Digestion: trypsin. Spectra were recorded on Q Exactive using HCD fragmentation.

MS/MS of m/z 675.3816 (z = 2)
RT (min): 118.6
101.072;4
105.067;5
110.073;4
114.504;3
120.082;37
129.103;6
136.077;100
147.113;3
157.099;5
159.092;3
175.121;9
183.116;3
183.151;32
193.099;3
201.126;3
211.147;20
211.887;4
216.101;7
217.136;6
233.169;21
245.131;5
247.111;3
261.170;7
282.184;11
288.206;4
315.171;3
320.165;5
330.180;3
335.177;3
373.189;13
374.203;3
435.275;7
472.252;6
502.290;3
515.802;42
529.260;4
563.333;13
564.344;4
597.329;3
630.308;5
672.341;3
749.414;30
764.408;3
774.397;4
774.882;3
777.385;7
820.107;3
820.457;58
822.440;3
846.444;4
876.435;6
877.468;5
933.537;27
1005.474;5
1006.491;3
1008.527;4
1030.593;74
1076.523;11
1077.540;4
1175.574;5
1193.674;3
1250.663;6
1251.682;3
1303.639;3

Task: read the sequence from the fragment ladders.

Converting the precursor at m/z 675.3816 (2+) to neutral mass gives 1348.749 Da.

From the C-terminus, the y series, with water plus one proton (19.018) as its origin:
y1 175.121: +156.103 = R
y2 288.206: +113.085 = L/I
y3 435.275: +147.069 = F
y4 563.333: +128.058 = Q
y5 749.414: +186.081 = W
y6 820.457: +71.043 = A
y7 933.537: +113.080 = L/I
y8 1030.593: +97.056 = P
y9 1193.674: +163.081 = Y
MH+ minus the last y ion: 156.08 = a gap that fits R, or G + V (order open)

b ladder from the N-terminus, baseline proton = 1.007:
b 157.099: +156.092 = a gap that fits R, or G + V (order open)
b 320.165: +163.066 = Y

The steps fix (156.092 Da)YPLAWQFLR, where a mass stands for residues that they leave open. Read L as L or I.

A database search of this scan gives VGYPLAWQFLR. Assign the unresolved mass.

- VG: calculated 156.090, observed 156.092
The whole peptide comes to 1348.729 Da, against 1348.749 measured.

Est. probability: 99%
Fragment matches: immonium Q at 101.072, immonium F at 120.082, a2 at 129.103, immonium Y at 136.077, b2 at 157.099, immonium W at 159.092, y1 at 175.121, internal-PL-CO at 183.151, internal-PL at 211.147, internal-PLA at 282.184, y2 at 288.206, b3 at 320.165, y3 at 435.275, y8 2+ at 515.802, y4 at 563.333, y9 2+ at 597.329, y5 at 749.414, y6 at 820.457, y7 at 933.537, y8 at 1030.593, y9 at 1193.674, y10 at 1250.663